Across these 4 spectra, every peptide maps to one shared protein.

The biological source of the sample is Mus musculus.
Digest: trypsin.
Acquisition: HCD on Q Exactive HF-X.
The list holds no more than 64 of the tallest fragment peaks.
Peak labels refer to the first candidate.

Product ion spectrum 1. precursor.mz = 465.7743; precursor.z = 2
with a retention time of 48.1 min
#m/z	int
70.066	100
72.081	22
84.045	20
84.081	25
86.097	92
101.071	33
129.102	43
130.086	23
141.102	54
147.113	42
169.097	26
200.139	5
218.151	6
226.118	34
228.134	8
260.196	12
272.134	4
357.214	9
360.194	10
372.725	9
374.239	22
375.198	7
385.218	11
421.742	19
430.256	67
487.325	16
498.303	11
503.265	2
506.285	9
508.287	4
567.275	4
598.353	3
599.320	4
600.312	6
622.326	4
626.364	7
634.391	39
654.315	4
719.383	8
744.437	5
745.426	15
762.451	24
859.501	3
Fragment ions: 147.113 = y1 +K, 260.196 = y2 +L, 374.239 = y3 +N, 487.325 = y4 +I, 634.391 = y5 +F, 762.451 = y6 +Q, 859.501 = y7 +P, 430.256 = y7++, 169.097 = b2 +AP, 129.102 = y1-H2O, 130.086 = y1-NH3, 357.214 = y3-NH3, 745.426 = y6-NH3, 421.742 = y7-NH3++, 141.102 = a2, 200.139 = internal IN-CO, 226.118 = internal PQ, 228.134 = internal IN, 503.265 = internal QFIN, 600.312 = internal PQFIN, 70.066 = imm(P), 84.045 = imm(Q-NH3), 84.081 = imm(K-NH3), 86.097 = imm(L/I), 101.071 = imm(Q)
Peptide candidates:
1. APQFINLK (0.99)

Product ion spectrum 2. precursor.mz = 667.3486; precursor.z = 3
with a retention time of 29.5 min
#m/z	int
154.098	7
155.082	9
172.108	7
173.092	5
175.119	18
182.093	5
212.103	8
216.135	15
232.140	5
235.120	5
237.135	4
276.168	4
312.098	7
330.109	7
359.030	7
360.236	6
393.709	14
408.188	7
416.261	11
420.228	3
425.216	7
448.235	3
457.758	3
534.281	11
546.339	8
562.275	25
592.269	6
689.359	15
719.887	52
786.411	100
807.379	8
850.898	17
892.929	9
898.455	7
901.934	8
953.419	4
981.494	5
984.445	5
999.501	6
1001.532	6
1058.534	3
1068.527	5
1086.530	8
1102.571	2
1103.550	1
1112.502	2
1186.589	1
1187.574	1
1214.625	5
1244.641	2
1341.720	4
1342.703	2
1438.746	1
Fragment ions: 175.119 = y1 +R, 416.261 = y3 +QI, 689.359 = y6 +SAD, 786.411 = y7 +P, 393.709 = y7++, 457.758 = y8++ +K, 1001.532 = y9 +S, 1341.720 = y13, 719.887 = y14++ +P, 212.103 = b3 +GGP, 425.216 = b5 +NV, 562.275 = b6 +H, 898.455 = b10, 999.501 = b11 +T, 1086.530 = b12 +S, 1214.625 = b13 +K, 408.188 = b5-NH3, 981.494 = b11-H2O, 1068.527 = b12-H2O, 534.281 = a6, 1058.534 = a12, 155.082 = internal GP, 173.092 = internal AT, 216.135 = internal SK, 235.120 = internal HP, 237.135 = internal VH
Peptide candidates:
1. GGPNVHPPAATSKPSADQIR (0.99)

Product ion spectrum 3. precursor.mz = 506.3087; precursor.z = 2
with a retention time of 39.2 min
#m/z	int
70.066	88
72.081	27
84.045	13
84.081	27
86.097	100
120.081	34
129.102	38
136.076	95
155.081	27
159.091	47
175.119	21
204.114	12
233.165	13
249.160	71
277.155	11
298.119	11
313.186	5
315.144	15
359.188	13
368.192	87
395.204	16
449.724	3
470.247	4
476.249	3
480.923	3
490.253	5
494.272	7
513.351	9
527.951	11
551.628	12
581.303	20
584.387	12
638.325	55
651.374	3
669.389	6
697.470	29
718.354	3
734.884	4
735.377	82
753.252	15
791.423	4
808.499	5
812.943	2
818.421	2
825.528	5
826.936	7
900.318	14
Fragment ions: 513.351 = y4, 584.387 = y5 +A, 697.470 = y6 +L, 825.528 = y7 +Q, 315.144 = b2 +WQ, 129.102 = y1-H2O, 808.499 = y7-NH3, 298.119 = b2-NH3, 313.186 = internal QLA, 70.066 = imm(P), 84.045 = imm(Q-NH3), 84.081 = imm(K-NH3), 86.097 = imm(L/I), 159.091 = imm(W)
Peptide candidates:
1. WQLAPLRK (0.98)
Likely interfering peptide: LYPGSVYGR, 2+, precursor 506.27. Ions: 175.119 = y1, 277.155 = b2, 395.204 = y3, 494.272 = y4, 581.303 = y5, 638.325 = y6, 735.377 = y7

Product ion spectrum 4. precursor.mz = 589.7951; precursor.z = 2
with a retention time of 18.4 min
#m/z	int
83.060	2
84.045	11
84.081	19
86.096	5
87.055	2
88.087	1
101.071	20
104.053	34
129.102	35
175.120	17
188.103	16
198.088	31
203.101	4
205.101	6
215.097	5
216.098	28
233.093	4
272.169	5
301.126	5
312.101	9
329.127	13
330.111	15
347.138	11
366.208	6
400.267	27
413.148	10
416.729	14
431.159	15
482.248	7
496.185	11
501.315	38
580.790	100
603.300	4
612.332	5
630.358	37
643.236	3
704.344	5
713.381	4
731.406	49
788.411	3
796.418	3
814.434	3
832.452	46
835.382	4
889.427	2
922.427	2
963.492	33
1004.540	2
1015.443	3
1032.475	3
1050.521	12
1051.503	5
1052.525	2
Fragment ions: 400.267 = y3 +PRK, 501.315 = y4 +T, 630.358 = y5 +E, 731.406 = y6 +T, 366.208 = y6++, 832.452 = y7 +T, 416.729 = y7++, 963.492 = y8 +M, 482.248 = y8++, 1050.521 = y9 +S, 216.098 = b2 +QS, 347.138 = b3 +M, 1032.475 = b9, 129.102 = y1-H2O, 814.434 = y7-H2O, 198.088 = b2-H2O, 329.127 = b3-H2O, 330.111 = b3-NH3, 431.159 = b4-NH3, 1015.443 = b9-NH3, 101.071 = a1, 188.103 = a2, 580.790 = prec-H2O++, 203.101 = internal TT, 205.101 = internal MT-CO, 233.093 = internal MT, 84.045 = imm(E-H2O), 84.081 = imm(K-NH3), 104.053 = imm(M)
Peptide candidates:
1. QSMTTETPRK (0.99)

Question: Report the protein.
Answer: PHD finger protein 3 (Phf3, B2RQG2).